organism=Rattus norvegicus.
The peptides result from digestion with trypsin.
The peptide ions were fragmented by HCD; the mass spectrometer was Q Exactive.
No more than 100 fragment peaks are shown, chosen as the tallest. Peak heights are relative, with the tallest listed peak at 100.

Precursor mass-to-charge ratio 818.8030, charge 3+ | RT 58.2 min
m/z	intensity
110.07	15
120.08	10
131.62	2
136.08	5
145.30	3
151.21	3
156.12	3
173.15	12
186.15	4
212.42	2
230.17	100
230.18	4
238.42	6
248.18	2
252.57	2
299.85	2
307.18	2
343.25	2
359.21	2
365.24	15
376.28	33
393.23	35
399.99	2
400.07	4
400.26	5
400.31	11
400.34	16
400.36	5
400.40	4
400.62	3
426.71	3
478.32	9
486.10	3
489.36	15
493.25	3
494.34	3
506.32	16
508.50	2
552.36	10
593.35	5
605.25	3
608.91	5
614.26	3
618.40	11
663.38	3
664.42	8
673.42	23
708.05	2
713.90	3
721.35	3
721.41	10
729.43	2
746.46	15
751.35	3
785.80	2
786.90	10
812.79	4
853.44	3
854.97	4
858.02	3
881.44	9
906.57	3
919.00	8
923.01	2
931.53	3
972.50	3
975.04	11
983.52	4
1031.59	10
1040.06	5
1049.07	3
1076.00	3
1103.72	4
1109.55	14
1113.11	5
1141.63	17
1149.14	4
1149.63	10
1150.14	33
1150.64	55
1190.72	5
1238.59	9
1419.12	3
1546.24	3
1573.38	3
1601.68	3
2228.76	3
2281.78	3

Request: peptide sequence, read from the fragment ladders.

The precursor ion (m/z 818.8030, charge 3+) has a neutral mass of 2453.387 Da.

Start at 19.018 (water plus a proton) and follow the y series from the C-terminus:
y1 376.28: +357.26 = K(+229.16)
y2 489.36: +113.08 = L/I
y3 618.40: +129.04 = E
y4 746.46: +128.06 = Q
y5 1103.72: +357.26 = K(+229.16)
Difference between MH+ and the last y ion: 1350.67 = an unresolved gap

b series, read from the N-terminus, beginning at a proton (1.007):
b1 393.23: +392.22 = Y with the terminal +229.16
b2 506.32: +113.09 = L/I
b3 593.35: +87.03 = S
b4 721.41: +128.06 = Q
b5 881.44: +160.03 = C(+57.02)
b7 1109.55: +228.11 = a gap (could be D + L/I, or E + V, or M + P, in either order)
b8 1238.59: +129.04 = E

b 1238.59 plus y 1103.72 differs from the neutral mass plus two protons by 113.09 = L/I

The steps fix (tmt)-YLSQC(cam)[228.11]ELK(tmt)QELK(tmt), where a mass stands for residues that they leave open. Leu and Ile weigh the same, so both are written L.

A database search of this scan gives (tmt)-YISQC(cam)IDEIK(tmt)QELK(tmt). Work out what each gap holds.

228.11 = ID (calculated 228.111)
Peptide mass: 2453.381 Da (calculated).

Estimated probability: 0.99
Matched peaks:
136.08,immonium Y
230.17,whole tag
365.24,a1
376.28,y1
393.23,b1
478.32,a2
489.36,y2
506.32,b2
552.36,y5++
593.35,b3
608.91,y6++
618.40,y3
664.42,y7-H2O++
673.42,y7++
721.41,b4
729.43,y4-NH3
746.46,y4
812.79,parent-H2O+++
853.44,a5
854.97,b10++
881.44,b5
919.00,b11++
923.01,y11-NH3++
931.53,y11++
975.04,y12++
983.52,b12++
1031.59,y13++
1040.06,b13++
1103.72,y5
1109.55,b7
1238.59,b8